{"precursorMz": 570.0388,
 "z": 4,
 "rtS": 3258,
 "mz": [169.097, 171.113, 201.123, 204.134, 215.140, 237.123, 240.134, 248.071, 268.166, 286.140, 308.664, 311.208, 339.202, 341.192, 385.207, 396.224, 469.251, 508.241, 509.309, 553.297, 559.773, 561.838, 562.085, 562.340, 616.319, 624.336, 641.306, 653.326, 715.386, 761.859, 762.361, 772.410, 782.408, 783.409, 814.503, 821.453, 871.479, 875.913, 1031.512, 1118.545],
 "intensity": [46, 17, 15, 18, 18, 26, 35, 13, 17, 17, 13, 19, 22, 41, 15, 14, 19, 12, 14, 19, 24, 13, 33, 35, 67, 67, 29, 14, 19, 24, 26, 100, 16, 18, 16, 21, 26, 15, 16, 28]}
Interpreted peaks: 204.134 -> y2 +GK, 341.192 -> y3 +H, 469.251 -> y4 +Q, 616.319 -> y5 +F, 308.664 -> y5 2+, 715.386 -> y6 +V, 772.410 -> y7 +G, 871.479 -> y8 +V, 1031.512 -> y9 +C[+57.0215], 1118.545 -> y10 +S, 559.773 -> y10 2+, 641.306 -> y11 2+ +Y, 169.097 -> b2 +AP, 240.134 -> b3 +A, 339.202 -> b4 +V, 396.224 -> b5 +G, 509.309 -> b6 +I, 624.336 -> b7 +D, 761.859 -> y14-H2O 2+, 875.913 -> y16-H2O 2+, 311.208 -> a4, 171.113 -> internal AV, 248.071 -> internal SC[+57.0215], 268.166 -> internal PAV, 286.140 -> internal GID, 385.207 -> internal VGID, 553.297 -> internal PAVGID, 762.361 -> y14-H2O 2+ isotope
Top candidate: APAVGIDLGTTYSC[+57.0215]VGVFQHGK
Conf.: secure, 99%
PTMs: carbamidomethylation on C14 | Molecular formula: C101H157N27O31S | Backbone bonds with an ion: 16 of 21 | Taxon: Psylliodes chrysocephalus | Precursor neutral mass: 2276.126 Da | Order not fixed by the main ion series: A1-P2, L8-T11, G21-K22

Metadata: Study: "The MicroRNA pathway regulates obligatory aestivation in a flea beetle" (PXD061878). The sample under study is from Psylliodes chrysocephalus. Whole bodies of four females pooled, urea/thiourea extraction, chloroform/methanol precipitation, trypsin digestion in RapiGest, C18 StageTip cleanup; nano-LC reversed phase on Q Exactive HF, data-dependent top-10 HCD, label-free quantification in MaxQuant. Experimental condition: material: whole body, adult females (pool of 4). Protease used: trypsin. Frag. method: HCD.